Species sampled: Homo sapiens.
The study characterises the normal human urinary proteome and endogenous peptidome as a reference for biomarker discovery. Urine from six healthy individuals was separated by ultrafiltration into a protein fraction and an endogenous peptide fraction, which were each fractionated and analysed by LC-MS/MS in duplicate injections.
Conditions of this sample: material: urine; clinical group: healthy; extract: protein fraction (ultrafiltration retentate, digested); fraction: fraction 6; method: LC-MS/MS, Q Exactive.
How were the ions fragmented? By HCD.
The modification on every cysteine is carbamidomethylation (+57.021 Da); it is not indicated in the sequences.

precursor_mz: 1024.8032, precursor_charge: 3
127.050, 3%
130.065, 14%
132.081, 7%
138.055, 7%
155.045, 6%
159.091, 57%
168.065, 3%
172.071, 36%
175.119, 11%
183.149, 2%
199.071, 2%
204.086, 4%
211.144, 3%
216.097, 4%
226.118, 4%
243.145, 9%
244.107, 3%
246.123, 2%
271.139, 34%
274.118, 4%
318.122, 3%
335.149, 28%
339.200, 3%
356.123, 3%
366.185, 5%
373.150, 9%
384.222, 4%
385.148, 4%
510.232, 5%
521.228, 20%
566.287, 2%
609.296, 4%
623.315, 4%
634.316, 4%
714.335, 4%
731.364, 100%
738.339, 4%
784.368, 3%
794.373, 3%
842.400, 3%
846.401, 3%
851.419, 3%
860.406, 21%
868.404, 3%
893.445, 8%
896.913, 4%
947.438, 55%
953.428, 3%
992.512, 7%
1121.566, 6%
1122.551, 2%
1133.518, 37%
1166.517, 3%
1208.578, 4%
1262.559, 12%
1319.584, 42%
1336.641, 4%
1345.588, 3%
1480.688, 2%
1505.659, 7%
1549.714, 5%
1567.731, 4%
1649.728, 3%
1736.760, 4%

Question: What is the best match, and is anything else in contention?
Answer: GNVLGN[+0.9840]THVVESQSGSWGEWSEPLWCR - 99%

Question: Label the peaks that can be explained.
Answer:
- y5, 731.36
- immonium W, 159.09
- y7, 947.44
- y10, 1319.58
- y8, 1133.52
- b2, 172.07
- b3, 271.14
- y2, 335.15
- y6, 860.41
- y3, 521.23
- y9, 1262.56
- y1, 175.12
- a3, 243.15
- internal WGE, 373.15
- b9, 893.45
- b10, 992.51
- y11, 1505.66
- b11, 1121.57
- b2-NH3, 155.05
- y5++, 366.19
- b16-H2O, 1549.71
- internal SW, 274.12
- b16, 1567.73
- y5-NH3, 714.34
- y4, 634.32
- b13, 1336.64
- b12, 1208.58
- b18-H2O++, 896.91
- b4, 384.22
- internal SQ, 216.10
- y14, 1736.76
- internal WG, 244.11
- y6-H2O, 842.40
- b8, 794.37
- y2-NH3, 318.12
- b17-H2O++, 868.40
- b16++, 784.37
- internal PL, 211.14
- internal PL-CO, 183.15
- b15, 1480.69
- internal SW-CO, 246.12